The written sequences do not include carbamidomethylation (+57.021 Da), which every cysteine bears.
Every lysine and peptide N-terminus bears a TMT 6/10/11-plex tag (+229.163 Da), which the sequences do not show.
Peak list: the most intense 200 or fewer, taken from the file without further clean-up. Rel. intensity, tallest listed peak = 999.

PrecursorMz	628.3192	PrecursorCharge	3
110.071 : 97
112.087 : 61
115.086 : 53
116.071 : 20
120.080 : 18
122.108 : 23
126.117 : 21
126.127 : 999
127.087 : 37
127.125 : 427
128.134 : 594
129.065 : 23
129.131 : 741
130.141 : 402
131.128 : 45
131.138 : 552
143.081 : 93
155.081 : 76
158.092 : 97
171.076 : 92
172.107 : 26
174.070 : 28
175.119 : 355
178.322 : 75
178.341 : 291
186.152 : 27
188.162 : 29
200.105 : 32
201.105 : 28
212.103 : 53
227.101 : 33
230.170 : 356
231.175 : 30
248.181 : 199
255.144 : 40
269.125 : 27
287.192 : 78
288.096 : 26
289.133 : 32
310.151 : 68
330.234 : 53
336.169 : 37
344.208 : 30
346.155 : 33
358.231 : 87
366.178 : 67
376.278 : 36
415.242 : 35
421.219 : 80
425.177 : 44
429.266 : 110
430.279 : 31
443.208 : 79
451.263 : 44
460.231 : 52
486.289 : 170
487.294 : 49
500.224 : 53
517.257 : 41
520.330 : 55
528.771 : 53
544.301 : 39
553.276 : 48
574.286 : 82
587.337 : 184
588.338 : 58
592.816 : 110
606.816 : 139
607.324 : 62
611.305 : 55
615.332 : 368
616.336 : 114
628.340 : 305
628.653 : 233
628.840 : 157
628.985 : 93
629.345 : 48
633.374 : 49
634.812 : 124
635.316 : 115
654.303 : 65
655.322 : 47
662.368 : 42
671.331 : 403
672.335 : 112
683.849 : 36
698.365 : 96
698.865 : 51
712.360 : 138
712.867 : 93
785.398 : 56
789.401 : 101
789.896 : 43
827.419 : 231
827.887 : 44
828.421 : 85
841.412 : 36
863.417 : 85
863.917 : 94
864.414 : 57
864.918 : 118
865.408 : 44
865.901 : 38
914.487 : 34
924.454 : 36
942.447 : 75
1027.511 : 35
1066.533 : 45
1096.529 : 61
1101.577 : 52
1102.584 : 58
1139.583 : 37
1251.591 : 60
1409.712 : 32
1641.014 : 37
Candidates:
* GAAGEP[+15.9949]GRDGVPGGPGMR, 75%
Annotation: [(175.119, "y1"), (460.231, "y4"), (517.257, "y5"), (671.331, "y7"), (336.169, "y7++"), (827.419, "y9"), (942.447, "y10"), (634.812, "y13++"), (287.192, "b1"), (358.231, "b2"), (429.266, "b3"), (486.289, "b4"), (615.332, "b5"), (785.398, "b7"), (528.771, "b9++"), (606.816, "b11++"), (683.849, "b13++"), (712.360, "b14++"), (789.401, "b16++"), (158.092, "y1-NH3"), (289.133, "y2-NH3"), (346.155, "y3-NH3"), (443.208, "y4-NH3"), (500.224, "y5-NH3"), (654.303, "y7-NH3"), (1251.591, "y13-NH3"), (1096.529, "b10-NH3"), (330.234, "a2"), (587.337, "a5"), (115.086, "int. AA-CO"), (127.087, "int. PG-CO"), (129.065, "int. AG"), (143.081, "int. AA"), (155.081, "int. PG"), (171.076, "int. P[+15.9949]G"), (200.105, "int. AAG"), (212.103, "int. PGG"), (269.125, "int. GGPG"), (366.178, "int. PGGPG"), (112.087, "immonium R-NH3"), (230.170, "tag ion"), (126.117, "tag reporter"), (126.127, "tag reporter"), (127.125, "tag reporter"), (128.134, "tag reporter"), (129.131, "tag reporter"), (130.141, "tag reporter"), (131.138, "tag reporter"), (231.175, "tag ion 13C"), (487.294, "b4 13C"), (588.338, "a5 13C"), (616.336, "b5 13C"), (635.316, "y13++ 13C"), (672.335, "y7 13C"), (712.867, "b14++ 13C"), (789.896, "b16++ 13C"), (828.421, "y9 13C")]

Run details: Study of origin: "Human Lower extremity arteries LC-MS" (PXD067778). Organism: Homo sapiens. Sample conditions: material: lower extremity artery. Enzymatic digestion was performed using trypsin. The instrument was TripleTOF 5600, and the fragmentation method was HCD.